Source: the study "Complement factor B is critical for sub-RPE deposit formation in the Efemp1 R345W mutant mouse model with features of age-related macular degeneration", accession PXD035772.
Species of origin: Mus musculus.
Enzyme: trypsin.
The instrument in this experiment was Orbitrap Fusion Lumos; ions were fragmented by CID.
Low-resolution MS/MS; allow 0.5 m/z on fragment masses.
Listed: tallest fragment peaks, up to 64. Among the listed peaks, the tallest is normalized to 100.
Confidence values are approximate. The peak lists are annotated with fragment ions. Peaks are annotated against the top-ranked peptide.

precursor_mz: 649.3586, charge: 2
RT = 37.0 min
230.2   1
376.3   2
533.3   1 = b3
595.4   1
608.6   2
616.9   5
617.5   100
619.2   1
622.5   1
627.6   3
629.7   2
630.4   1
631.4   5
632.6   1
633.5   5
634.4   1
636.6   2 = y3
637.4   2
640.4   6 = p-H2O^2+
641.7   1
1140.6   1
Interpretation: (+229.16)-SSEEM(+15.99)IK(+229.16) (0.90)
Elemental formula: C49[13C]8H98N10[15N]2O19S
Calculated monoisotopic mass: 1296.7001 Da
Mass error: +2.0 ppm
Backbone bonds with an ion: 2 of 6
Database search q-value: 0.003
Protein's organism: Mus musculus
Precursor neutral mass: 1296.703 Da
Stretches of unproven order: S1-E3, M5-K7